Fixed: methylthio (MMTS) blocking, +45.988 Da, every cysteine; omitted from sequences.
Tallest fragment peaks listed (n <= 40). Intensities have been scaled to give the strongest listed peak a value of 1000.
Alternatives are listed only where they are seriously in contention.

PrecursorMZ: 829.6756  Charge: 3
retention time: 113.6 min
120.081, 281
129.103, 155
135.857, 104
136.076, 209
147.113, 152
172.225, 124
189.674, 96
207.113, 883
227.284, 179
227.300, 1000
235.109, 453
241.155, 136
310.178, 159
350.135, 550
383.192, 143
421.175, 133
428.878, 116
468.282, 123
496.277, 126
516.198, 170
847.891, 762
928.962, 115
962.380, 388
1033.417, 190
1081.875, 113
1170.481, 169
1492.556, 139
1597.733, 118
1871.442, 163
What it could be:
1. SFDAVYAIEATCHAPDAYGCYK (0.90)
Mods: only the fixed ones
Elemental formula: C109H155N25O34S4
Calculated mass: 2486.0051 Da
Intensity explained: 52%
Backbone bonds with an ion: 9 of 21
Measured neutral mass: 2486.005 Da
Order not fixed by the main ion series: S1-F2, V5-C12, P15-Y18, G19-C20
Identified fragments:
immonium F	120.081
y1-18	129.103
immonium Y	136.076
y1	147.113
a2	207.113
b2	235.109
y2	310.178
b3	350.135
b4	421.175
y4	516.198
y8	962.380
y9	1033.417
y10	1170.481

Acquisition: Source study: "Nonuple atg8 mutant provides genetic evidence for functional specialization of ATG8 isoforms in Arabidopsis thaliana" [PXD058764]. Taxon: Arabidopsis thaliana. Protease for the digest: trypsin. Setup: Orbitrap Exploris 480, HCD.